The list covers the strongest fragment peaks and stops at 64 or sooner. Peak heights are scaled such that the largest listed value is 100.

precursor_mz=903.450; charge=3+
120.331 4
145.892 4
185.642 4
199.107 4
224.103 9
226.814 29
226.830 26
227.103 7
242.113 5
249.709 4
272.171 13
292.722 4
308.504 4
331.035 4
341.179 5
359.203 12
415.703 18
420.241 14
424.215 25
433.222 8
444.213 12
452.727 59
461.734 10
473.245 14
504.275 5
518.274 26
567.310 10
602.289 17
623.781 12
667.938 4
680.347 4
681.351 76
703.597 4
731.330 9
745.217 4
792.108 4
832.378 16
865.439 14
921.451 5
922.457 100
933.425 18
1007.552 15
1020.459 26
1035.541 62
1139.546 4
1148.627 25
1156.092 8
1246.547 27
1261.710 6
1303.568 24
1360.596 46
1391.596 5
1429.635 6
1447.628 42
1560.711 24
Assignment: [TMTpro]-DFNPSGIILSGGPESTTEENSPR - very strong, 99%
PTMs: a TMTpro tag on the N-terminus
Chemical formula: C109[13C]7H183N29[15N]2O43
Monoisotopic mass: 2707.3262 Da
Explained intensity: 68%
Bonds covered: 19 of 22
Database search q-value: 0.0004
Peak labels:
| m/z | ion |
|---|---|
| 199.107 | internal-PE-CO |
| 224.103 | internal-PSG-H2O |
| 227.103 | internal-PE |
| 242.113 | internal-PSG |
| 272.171 | y2+ |
| 359.203 | y3+ |
| 420.241 | b1+ |
| 473.245 | y4+ |
| 567.310 | b2+ |
| 602.289 | y5+ |
| 623.781 | y11++ |
| 681.351 | b3+ |
| 731.330 | y6+ |
| 832.378 | y7+ |
| 865.439 | b5+ |
| 922.457 | b6+ |
| 933.425 | y8+ |
| 1007.552 | a7+ |
| 1020.459 | y9+ |
| 1035.541 | b7+ |
| 1148.627 | b8+ |
| 1246.547 | y11+ |
| 1261.710 | b9+ |
| 1303.568 | y12+ |
| 1360.596 | y13+ |
| 1447.628 | y14+ |
| 1560.711 | y15+ |

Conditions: Digestion of the proteins employed trypsin. Acquired on Orbitrap Fusion Lumos.